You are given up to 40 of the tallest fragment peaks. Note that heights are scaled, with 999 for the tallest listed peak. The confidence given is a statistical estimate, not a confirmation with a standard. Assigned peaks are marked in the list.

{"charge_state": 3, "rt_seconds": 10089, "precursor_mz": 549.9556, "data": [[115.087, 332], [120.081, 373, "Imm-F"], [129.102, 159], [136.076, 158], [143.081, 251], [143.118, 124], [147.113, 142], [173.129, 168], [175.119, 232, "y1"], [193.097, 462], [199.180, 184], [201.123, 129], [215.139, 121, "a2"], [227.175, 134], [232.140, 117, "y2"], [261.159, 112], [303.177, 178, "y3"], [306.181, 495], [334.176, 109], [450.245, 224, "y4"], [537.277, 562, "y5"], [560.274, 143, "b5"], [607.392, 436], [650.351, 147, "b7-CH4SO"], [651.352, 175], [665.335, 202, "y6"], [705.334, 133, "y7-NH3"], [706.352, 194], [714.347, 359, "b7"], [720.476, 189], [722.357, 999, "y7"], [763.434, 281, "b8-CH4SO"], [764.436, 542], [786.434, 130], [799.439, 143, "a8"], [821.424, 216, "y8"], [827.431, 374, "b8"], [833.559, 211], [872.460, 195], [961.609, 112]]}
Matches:
- LEGM[Oxidation]LPGLVGQSFAGR: 99%
Molecular formula: C72H118N20O22S
Monoisotopic mass: 1646.8450 Da
Mass error: -0.0 ppm
Cleavages seen: 10 of 15
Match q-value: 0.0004
Neutral mass: 1646.845 Da
Order not shown by the fragments: L1-L5, P6-G7

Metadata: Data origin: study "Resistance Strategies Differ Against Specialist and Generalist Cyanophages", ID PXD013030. Conditions of this sample: organism: Synechococcus; treatment: uninfected. The protease used was trypsin. Mass spectrometer Q Exactive, fragmentation HCD.